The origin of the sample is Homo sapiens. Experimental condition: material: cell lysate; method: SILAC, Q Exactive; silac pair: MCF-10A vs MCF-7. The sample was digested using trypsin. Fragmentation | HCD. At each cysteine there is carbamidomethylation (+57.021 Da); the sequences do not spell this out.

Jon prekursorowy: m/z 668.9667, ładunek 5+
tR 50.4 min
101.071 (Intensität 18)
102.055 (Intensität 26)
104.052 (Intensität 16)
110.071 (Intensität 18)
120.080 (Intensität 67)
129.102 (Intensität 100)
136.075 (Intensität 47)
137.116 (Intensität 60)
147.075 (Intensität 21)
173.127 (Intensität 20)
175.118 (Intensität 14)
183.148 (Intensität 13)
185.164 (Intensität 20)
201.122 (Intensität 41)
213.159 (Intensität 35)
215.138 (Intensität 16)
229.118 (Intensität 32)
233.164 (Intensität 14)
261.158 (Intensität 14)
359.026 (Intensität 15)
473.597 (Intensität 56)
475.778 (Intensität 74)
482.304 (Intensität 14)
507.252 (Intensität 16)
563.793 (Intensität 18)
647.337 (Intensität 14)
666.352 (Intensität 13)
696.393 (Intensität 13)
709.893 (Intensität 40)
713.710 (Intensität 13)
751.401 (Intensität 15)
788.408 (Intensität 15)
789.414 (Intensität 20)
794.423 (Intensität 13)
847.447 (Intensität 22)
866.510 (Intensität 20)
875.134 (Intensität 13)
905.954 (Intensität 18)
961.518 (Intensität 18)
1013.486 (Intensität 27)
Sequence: KFLETVELQISLKNYDPQKDKRFSGTVR selected as M+1
Probability correct: 90%
Molecular formula: C150H243N41O45; Cleavages seen: 8 of 27; Precursor neutral mass: 3339.797 Da (M+1 peak); Order taken from the database: K1-E7, L8-Q9, S11-K13, N14-D16, P17-D20, K21-R22, F23-V27
Identified fragments:
m/z 175.118: y1
m/z 666.352: y6
m/z 475.778: y8²⁺
m/z 709.893: y12²⁺
m/z 473.597: y12³⁺
m/z 905.954: y15²⁺
m/z 713.710: y18³⁺
m/z 751.401: y19³⁺
m/z 847.447: b7
m/z 961.518: b16²⁺
m/z 101.071: Imm-Q
m/z 102.055: Imm-E
m/z 120.080: Imm-F
m/z 136.075: Imm-Y